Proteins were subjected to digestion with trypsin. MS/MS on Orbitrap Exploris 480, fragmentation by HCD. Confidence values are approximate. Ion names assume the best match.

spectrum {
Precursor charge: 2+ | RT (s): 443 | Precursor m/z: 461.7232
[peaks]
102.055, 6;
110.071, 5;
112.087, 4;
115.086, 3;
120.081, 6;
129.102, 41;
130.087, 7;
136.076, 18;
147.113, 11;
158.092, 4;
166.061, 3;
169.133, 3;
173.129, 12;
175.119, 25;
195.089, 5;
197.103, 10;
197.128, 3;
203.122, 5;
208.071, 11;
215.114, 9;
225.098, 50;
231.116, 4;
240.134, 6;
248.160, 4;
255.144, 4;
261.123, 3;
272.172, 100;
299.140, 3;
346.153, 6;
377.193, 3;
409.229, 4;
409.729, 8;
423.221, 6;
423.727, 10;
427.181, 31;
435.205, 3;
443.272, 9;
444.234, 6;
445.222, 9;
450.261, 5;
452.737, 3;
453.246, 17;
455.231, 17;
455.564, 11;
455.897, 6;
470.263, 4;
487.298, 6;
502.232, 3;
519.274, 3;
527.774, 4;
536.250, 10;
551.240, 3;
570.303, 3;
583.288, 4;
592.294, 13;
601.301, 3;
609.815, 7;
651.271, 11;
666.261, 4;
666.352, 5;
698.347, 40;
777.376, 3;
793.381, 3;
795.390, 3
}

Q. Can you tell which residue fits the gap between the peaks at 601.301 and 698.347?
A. The distance between the peaks is 97.046, which fits the residue mass of proline (P), 97.053.

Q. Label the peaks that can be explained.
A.
175.119 → y1 +R
272.172 → y2 +P
502.232 → y4 +DD
601.301 → y5 +V
698.347 → y6 +P
225.098 → b2 +SH
536.250 → b5 +PVD
651.271 → b6 +D
158.092 → y1-NH3
255.144 → y2-NH3
583.288 → y5-H2O
197.103 → a2
169.133 → int. PV-CO
197.128 → int. PV
427.181 → int. PVDD
110.071 → Imm-H
112.087 → Imm-R-NH3

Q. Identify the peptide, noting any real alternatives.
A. SHPVDDPR (very strong)

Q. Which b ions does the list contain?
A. b2, b5 and b6.

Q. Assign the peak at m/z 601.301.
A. The peak at m/z 601.301 belongs to y5, i.e. the last 5 residues (VDDPR), charge 1+.

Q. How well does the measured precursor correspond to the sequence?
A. Error in ppm: +1.5 (calculated m/z 461.7225).